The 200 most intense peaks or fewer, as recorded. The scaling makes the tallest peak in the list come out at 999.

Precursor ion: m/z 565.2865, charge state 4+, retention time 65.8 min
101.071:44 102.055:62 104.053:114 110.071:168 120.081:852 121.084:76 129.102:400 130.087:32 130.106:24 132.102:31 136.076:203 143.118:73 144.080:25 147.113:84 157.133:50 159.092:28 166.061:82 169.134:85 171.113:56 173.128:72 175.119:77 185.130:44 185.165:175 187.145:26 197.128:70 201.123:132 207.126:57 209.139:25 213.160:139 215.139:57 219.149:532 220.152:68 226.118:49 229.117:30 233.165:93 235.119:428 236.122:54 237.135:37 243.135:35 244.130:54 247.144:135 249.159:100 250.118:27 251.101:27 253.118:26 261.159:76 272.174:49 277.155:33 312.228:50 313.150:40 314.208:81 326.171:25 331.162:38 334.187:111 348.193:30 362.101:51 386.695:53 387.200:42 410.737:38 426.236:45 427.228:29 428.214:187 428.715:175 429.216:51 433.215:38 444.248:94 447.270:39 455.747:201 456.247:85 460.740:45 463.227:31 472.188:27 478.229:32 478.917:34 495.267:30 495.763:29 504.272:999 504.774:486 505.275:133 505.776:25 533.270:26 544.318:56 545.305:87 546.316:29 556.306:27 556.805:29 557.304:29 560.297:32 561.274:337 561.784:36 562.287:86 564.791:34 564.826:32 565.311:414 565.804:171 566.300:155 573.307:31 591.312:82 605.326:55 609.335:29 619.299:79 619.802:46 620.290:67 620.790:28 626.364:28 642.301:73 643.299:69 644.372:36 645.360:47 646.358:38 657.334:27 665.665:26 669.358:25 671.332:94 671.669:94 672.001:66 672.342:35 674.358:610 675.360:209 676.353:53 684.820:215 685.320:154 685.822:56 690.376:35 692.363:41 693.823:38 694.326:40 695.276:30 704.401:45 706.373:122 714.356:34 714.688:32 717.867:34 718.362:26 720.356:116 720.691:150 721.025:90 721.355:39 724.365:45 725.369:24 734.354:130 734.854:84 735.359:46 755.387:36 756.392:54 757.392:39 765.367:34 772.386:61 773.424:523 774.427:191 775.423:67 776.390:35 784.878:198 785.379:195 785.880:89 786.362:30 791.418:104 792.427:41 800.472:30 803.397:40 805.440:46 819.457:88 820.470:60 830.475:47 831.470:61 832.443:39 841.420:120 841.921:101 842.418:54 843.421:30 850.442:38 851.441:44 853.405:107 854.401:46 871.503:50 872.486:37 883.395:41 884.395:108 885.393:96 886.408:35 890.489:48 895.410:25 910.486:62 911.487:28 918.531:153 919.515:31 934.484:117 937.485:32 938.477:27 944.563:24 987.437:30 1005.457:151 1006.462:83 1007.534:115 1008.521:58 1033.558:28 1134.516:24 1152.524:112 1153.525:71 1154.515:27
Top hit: VFSDKLTVMDDPHVIGANGSR
P(correct): 99%
Mods: none
Elemental formula: C97H156N28O32S
Theoretical neutral mass: 2257.1161 Da
Matched intensity: 56%
Cleavages seen: 15 of 20
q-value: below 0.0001
Observed mass: 2257.117 Da
Residues the ladder does not order: S3-K5, G16-A17, N18-S20
Interpreted peaks: 104.053 Imm-M | 110.071 Imm-H | 120.081 Imm-F | 121.084 Imm-F isotope | 143.118 internal-IG-CO | 171.113 internal-IG | 173.128 internal-TV-CO | 175.119 y(1) | 187.145 internal-LT-CO | 197.128 internal-LT-H2O | 201.123 internal-TV | 207.126 internal-PH-CO | 209.139 internal-HV-CO | 215.139 internal-LT | 219.149 a(2) | 220.152 a(2) isotope | 235.119 internal-PH | 236.122 internal-PH isotope | 237.135 internal-HV | 244.130 internal-DK | 247.144 b(2) | 313.150 internal-SDK-H2O | 314.208 internal-LTV | 331.162 internal-SDK | 334.187 internal-PHV | 362.101 internal-MDD | 433.215 y(4) | 444.248 internal-SDKL | 447.270 internal-PHVI | 455.747 y(9)++ | 456.247 y(9)++ isotope | 478.229 internal-FSDK | 495.267 y(10)-H2O++ | 504.272 y(10)++ | 504.774 y(10)++ isotope | 505.275 y(10)++ 2nd isotope | 505.776 y(10)++ 3rd isotope | 561.274 y(6) | 561.784 y(11)++ | 619.299 y(12)++ | 619.802 y(12)++ isotope | 657.334 y(7)-NH3 | 671.332 y(19)+++ | 671.669 y(19)+++ isotope | 672.001 y(19)+++ 2nd isotope | 674.358 y(7) | 675.360 y(7) isotope | 684.820 y(13)++ | 685.320 y(13)++ isotope | 685.822 y(13)++ 2nd isotope | 690.376 b(6) | 720.356 y(20)+++ | 720.691 y(20)+++ isotope | 721.025 y(20)+++ 2nd isotope | 721.355 y(20)+++ 3rd isotope | 734.354 y(14)++ | 734.854 y(14)++ isotope | 735.359 y(14)++ 2nd isotope | 773.424 y(8) | 774.427 y(8) isotope | 784.878 y(15)++ | 785.379 y(15)++ isotope | 785.880 y(15)++ 2nd isotope | 841.420 y(16)++ | 841.921 y(16)++ isotope | 842.418 y(16)++ 2nd isotope | 872.486 b(8)-H2O | 910.486 y(9) | 911.487 y(9) isotope | 1007.534 y(10)
Another precursor seems to contribute: LVVITGLSGSGK (2+), giving 147.113 y(1) | 213.160 b(2) | 312.228 b(3) | 605.326 y(7) | 706.373 y(8) | 819.457 y(9) | 918.531 y(10)

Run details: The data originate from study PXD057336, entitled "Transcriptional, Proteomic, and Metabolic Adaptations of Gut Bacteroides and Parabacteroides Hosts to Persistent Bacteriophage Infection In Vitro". Digest: trypsin. Fragmentation: HCD; instrument: Orbitrap Exploris 480.